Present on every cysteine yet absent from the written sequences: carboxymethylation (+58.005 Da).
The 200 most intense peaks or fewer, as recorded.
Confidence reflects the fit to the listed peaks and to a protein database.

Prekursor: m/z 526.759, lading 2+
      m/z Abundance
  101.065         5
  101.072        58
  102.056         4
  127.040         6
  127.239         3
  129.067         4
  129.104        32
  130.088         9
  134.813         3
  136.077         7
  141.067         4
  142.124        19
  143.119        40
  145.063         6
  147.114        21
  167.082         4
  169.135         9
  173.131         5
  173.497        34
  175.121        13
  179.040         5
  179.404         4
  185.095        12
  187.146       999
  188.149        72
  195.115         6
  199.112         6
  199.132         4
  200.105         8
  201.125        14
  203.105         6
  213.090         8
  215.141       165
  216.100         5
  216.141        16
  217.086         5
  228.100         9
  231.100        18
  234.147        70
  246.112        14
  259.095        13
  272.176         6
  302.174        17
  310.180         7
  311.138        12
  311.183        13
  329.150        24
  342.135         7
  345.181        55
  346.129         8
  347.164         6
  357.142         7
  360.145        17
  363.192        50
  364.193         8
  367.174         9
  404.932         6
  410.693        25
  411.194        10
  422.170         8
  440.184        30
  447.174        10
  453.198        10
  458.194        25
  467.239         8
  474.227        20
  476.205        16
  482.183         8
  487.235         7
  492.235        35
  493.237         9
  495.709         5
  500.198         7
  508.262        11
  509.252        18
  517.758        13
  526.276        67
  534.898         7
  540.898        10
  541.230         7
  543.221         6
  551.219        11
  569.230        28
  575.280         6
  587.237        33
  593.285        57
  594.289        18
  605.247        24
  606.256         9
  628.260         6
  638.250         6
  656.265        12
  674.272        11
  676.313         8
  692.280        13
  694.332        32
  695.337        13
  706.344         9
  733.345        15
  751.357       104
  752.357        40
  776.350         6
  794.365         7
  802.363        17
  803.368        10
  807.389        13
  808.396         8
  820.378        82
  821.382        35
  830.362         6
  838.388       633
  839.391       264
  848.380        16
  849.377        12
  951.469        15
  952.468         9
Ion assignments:
immonium E 102.056
y(1)-H2O 129.104
y(1)-NH3 130.088
internal SG 145.063
y(1) 147.114
internal LS-CO 173.131
internal TT-H2O 185.095
a(2) 187.146
a(2) isotope 188.149
internal LS 201.125
internal TT 203.105
internal TE-H2O 213.090
b(2) 215.141
internal ES 217.086
internal SGT-H2O 228.100
internal TE 231.100
y(2) 234.147
internal SGT 246.112
internal EE 259.095
b(3) 302.174
internal TEE-H2O 342.135
y(3)-H2O 345.181
internal EES 346.129
internal TEE 360.145
y(3) 363.192
y(3) isotope 364.193
y(7)-H2O^2 367.174
y(8)-H2O^2 410.693
y(8)-H2O^2 isotope 411.194
internal TEES 447.174
y(9)-H2O^2 467.239
y(4)-H2O 474.227
y(4) 492.235
y(4) isotope 493.237
precursor-H2O^2 517.758
y(5) 593.285
y(5) isotope 594.289
y(6) 694.332
y(6) isotope 695.337
y(7)-H2O 733.345
y(7) 751.357
y(7) isotope 752.357
y(8)-H2O 820.378
y(8)-H2O isotope 821.382
y(8) 838.388
y(8) isotope 839.391
y(9) 951.469
y(9) isotope 952.468
ID: TLSGTTEESK
Confidence in the match: almost certain, 99%
Could also be: nothing close
Modified residues: none
Chemical formula: C42H73N11O20

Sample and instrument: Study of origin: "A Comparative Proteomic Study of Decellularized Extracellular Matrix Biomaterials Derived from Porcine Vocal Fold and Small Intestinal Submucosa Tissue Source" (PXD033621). The sample was obtained from Sus scrofa. Experimental condition: material: small intestinal submucosa; treatment: decellularized (commercial). Enzyme: trypsin. Run on Orbitrap Fusion.